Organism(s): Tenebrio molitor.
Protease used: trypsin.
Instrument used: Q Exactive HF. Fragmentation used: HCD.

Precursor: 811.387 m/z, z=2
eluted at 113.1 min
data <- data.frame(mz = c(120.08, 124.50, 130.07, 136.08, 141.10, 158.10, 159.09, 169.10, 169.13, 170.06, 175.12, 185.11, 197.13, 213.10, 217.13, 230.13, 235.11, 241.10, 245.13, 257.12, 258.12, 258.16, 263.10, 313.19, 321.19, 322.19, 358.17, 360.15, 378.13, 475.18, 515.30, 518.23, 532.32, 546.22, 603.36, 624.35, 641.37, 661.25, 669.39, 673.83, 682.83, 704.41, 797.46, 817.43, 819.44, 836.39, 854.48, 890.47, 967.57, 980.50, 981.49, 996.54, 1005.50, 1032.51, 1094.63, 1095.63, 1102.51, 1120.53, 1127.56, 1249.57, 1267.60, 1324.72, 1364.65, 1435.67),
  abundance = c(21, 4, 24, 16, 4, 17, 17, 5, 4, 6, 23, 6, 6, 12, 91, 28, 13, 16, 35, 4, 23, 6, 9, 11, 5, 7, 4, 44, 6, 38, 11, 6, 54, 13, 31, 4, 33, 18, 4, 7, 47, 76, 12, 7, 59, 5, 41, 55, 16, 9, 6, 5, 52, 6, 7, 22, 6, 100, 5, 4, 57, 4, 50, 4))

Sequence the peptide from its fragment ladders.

The precursor has m/z 811.387 and charge 2+, which gives a neutral mass of 1620.759 Da.

Start at 19.018 (water plus a proton) and follow the y series from the C-terminus:
y1 175.12: +156.10 = R
y2 322.19: +147.07 = F
y4 532.32: +210.13 = perhaps L/I + P (order unknown)
y5 603.36: +71.04 = A
y6 704.41: +101.05 = T
y7 819.44: +115.03 = D
y8 890.47: +71.03 = A
y9 1005.50: +115.03 = D
y10 1120.53: +115.03 = D
y11 1267.60: +147.07 = F
y12 1364.65: +97.05 = P
Difference between MH+ and the last y ion: 257.12 = perhaps A + W, or E + Q (order unknown)

These singly charged ions give only part of the sequence: [257.12 Da]PFDDADTA[210.13 Da]FR.

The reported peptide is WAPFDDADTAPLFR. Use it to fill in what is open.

The gap of 257.12 is WA, calculated 257.116.
The gap of 210.13 is PL, calculated 210.137.
Its calculated mass is 1620.757 Da, and the precursor gives 1620.759.

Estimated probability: 99%
Ion assignments: 120.08 is immonium F, 141.10 is int AP-CO, 159.09 is immonium W, 169.10 is int AP, 175.12 is y1, 217.13 is int PF-CO, 230.13 is a2, 235.11 is int FD-CO, 245.13 is int PF, 258.12 is b2, 263.10 is int FD, 322.19 is y2, 360.15 is int PFD, 378.13 is int FDD, 475.18 is int PFDD, 515.30 is y4-NH3, 532.32 is y4, 546.22 is int PFDDA, 603.36 is y5, 661.25 is int PFDDAD, 673.83 is y12-H2O++, 682.83 is y12++, 704.41 is y6, 819.44 is y7, 890.47 is y8, 1005.50 is y9, 1102.51 is y10-H2O, 1120.53 is y10, 1249.57 is y11-H2O, 1267.60 is y11, 1364.65 is y12